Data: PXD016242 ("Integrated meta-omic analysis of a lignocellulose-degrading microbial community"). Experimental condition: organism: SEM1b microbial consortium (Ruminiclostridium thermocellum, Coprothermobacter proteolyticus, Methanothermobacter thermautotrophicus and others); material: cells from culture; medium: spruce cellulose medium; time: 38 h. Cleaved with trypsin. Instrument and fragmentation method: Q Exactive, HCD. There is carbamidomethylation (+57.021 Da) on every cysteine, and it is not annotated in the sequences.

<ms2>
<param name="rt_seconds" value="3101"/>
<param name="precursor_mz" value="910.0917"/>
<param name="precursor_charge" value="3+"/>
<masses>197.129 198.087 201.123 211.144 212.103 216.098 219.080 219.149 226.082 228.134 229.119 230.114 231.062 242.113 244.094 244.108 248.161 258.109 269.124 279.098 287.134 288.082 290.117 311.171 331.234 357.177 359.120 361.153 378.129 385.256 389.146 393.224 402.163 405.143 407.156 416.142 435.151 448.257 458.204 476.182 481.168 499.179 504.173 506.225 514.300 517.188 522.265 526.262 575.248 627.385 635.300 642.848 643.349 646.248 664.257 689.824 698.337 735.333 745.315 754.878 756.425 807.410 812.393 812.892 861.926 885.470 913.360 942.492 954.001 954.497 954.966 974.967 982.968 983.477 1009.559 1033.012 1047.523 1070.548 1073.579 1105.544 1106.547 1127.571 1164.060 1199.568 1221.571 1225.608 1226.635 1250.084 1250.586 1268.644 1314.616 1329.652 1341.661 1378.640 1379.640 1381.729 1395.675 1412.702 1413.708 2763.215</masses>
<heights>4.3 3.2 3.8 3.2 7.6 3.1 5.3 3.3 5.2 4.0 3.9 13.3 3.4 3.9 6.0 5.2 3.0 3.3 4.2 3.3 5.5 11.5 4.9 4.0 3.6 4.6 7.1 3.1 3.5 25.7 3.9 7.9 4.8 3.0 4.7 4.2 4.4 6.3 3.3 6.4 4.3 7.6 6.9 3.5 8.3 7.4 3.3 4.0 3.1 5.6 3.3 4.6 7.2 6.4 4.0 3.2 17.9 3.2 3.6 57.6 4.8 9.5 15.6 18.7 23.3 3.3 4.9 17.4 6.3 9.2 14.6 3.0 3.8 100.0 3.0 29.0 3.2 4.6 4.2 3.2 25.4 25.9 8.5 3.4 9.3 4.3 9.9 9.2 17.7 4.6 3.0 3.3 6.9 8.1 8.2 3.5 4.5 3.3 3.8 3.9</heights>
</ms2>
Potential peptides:
1. TGAGN(+0.98)DFVGWVDLPVNYDREEFAR - confident
PTMs: deamidation on N5
Theoretical neutral mass: 2727.2565 Da
Error: -1.2 ppm
Source protein: Glucose-6-phosphate isomerase (pgi, A3DBX9)
Location: 38-61
Organism: Acetivibrio thermocellus
Residues the ladder does not order: T1-A3, P14-D18, R19-E20, F22-R24
Explained peaks: internal PV 197.13, internal DL-CO 201.12, internal LP 211.14, b3-H2O+ 212.10, internal DL 229.12, b3+ 230.11, internal N(+0.98)D 231.06, internal AGN(+0.98) 244.09, internal GW 244.11, b4-H2O+ 269.12, internal YD 279.10, b4+ 287.13, internal GN(+0.98)D 288.08, internal PVN 311.17, internal AGN(+0.98)D 359.12, internal N(+0.98)DF 378.13, y3+ 393.22, b5+ 402.16, internal GN(+0.98)DF 435.15, internal GWVD 458.20, b6-H2O+ 499.18, b6+ 517.19, y4+ 522.27, b7-H2O+ 646.25, b7+ 664.26, y11-NH3++ 689.82, y11++ 698.34, b8-H2O+ 745.32, y12++ 754.88, y6+ 807.41, y13++ 812.39, y13++ 13C 812.89, y14++ 861.93, y15++ 954.97, y16-NH3++ 974.97, y16++ 983.48, y17++ 1033.01, y18++ 1106.55, y19++ 1164.06, y20++ 1221.57, y21++ 1250.08, y21++ 13C 1250.59, y11-NH3+ 1378.64, y11-NH3+ 13C 1379.64, y11+ 1395.68